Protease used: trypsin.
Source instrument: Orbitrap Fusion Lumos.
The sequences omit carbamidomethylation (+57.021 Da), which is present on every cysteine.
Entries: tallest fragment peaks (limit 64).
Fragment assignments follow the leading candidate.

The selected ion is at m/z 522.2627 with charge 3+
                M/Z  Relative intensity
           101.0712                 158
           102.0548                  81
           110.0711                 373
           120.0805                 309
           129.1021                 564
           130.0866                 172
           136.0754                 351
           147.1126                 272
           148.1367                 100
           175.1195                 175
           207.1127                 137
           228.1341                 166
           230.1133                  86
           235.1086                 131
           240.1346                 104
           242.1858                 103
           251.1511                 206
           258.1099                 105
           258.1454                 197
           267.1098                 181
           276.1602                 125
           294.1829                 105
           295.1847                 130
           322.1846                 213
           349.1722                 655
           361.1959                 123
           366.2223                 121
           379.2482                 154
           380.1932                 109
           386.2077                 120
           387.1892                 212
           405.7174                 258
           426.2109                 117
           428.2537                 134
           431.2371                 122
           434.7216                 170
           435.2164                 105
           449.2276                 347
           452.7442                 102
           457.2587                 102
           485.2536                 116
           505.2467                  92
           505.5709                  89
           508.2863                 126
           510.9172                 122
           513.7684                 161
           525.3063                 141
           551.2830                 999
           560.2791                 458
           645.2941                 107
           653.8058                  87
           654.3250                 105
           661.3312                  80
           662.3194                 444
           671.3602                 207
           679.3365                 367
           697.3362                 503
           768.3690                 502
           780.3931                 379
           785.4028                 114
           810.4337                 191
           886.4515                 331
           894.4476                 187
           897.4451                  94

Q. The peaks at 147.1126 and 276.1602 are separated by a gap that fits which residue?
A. Observed 129.0476, residue mass 129.0426, matched to glutamate (E).

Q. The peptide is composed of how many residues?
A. 12 residues.

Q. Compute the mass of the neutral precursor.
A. 1563.766 Da [(m/z − 1.00728) × 3].

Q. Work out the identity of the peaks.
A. 147.1126: y1 +K; 276.1602: y2 +E; 551.2830: y4 +FQ; 679.3365: y5 +Q; 780.3931: y6 +T; 894.4476: y7 +N; 242.1858: b2 +KL; 379.2482: b3 +H; 508.2863: b4 +E; 671.3602: b5 +Y; 785.4028: b6 +N; 886.4515: b7 +T; 129.1021: y1-H2O; 130.0866: y1-NH3; 258.1454: y2-H2O; 386.2077: y3-H2O; 387.1892: y3-NH3; 661.3312: y5-H2O; 662.3194: y5-NH3; 653.8058: y10-NH3++; 654.3250: b5-NH3; 768.3690: b6-NH3; 434.7216: b7-H2O++; 435.2164: b7-NH3++; 230.1133: int(TQ); 251.1511: int(LH); 258.1099: int(QE); 267.1098: int(HE); 380.1932: int(LHE); 505.2467: int(TQFQ); 101.0712: imm Q; 102.0548: imm E; 110.0711: imm H; 120.0805: imm F; 136.0754: imm Y

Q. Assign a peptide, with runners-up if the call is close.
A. KLHEYNTQFQEK
Match confidence: very high, 99%

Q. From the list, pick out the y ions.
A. y1, y2, y4, y5, y6 and y7.

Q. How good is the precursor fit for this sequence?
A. m/z (calc) = 522.2633; error = -1.2 ppm.